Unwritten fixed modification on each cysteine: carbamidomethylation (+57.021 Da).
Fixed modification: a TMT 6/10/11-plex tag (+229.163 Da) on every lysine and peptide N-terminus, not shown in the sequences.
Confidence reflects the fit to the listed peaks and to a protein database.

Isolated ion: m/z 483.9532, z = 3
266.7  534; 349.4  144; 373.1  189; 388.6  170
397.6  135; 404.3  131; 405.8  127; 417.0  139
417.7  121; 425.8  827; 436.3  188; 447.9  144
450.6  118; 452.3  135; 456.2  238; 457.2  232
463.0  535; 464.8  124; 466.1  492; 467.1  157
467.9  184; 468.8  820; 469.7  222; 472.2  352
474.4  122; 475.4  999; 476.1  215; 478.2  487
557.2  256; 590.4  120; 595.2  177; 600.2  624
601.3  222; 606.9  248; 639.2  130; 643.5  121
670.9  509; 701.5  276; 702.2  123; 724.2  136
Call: SSPVPPVPERR (probable, 90%)
Modified residues: only the fixed ones | Monoisotopic mass: 1448.8303 Da | Precursor mass error: +5.2 ppm | Backbone bonds with an ion: 6 of 10 | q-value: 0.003 | Organism: Homo sapiens | Neutral mass: 1448.838 Da | Order not shown by the fragments: S1-S2, P8-R11
Peaks accounted for: 349.4 -> b5++, 397.6 -> b6++, 404.3 -> b2, 425.8 -> y7++, 475.4 -> y8++, 478.2 -> precursor-H2O+++, 557.2 -> y4, 600.2 -> b4, 601.3 -> b4 isotope

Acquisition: Derived from Homo sapiens. Recorded for this sample: material: cultured cells (cell lysate); medium: RPMI with 10% FBS. The digesting enzyme was trypsin. MS instrument: Orbitrap Fusion Lumos | fragmentation: CID. Low-resolution MS/MS; allow 0.5 m/z on fragment masses.